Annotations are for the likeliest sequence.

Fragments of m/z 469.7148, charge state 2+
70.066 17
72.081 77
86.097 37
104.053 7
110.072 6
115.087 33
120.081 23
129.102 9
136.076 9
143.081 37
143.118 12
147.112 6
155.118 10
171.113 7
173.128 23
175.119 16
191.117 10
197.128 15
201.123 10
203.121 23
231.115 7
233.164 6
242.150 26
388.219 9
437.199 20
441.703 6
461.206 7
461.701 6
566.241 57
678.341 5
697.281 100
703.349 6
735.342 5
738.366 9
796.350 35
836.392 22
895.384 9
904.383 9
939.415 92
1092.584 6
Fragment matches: [(175.119, "y1 +R"), (437.199, "y3 +MM"), (566.241, "y4 +E"), (697.281, "y5 +M"), (796.350, "y6 +V"), (143.081, "b2 +AA"), (242.150, "b3 +V"), (115.087, "a2"), (461.206, "prec-NH3++"), (143.118, "int AV-CO"), (171.113, "int AV"), (203.121, "int VM-CO"), (231.115, "int VM"), (72.081, "Imm-V"), (104.053, "Imm-M")]
Putative peptide: AAVMEMMR
Estimated probability: 0.99
Could also be: n/a
Modified residues: none
Formula: C37H67N11O11S3
Error: -3.5 ppm
Bond coverage: 5 of 7
Observed mass: 937.415 Da
Residues whose order the peaks leave open: none

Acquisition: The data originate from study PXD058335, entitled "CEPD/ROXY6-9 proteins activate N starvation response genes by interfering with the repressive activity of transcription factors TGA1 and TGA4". The sample is from Arabidopsis thaliana. Conditions of this sample: strain: Col-0; material: root; treatment: biotin 150 µM, 1 h; extract: streptavidin pull-down of biotinylated proteins. The digestion used trypsin. Spectrometer: Q Exactive HF. Charge deconvolution was applied to those fragments whose charge was readable.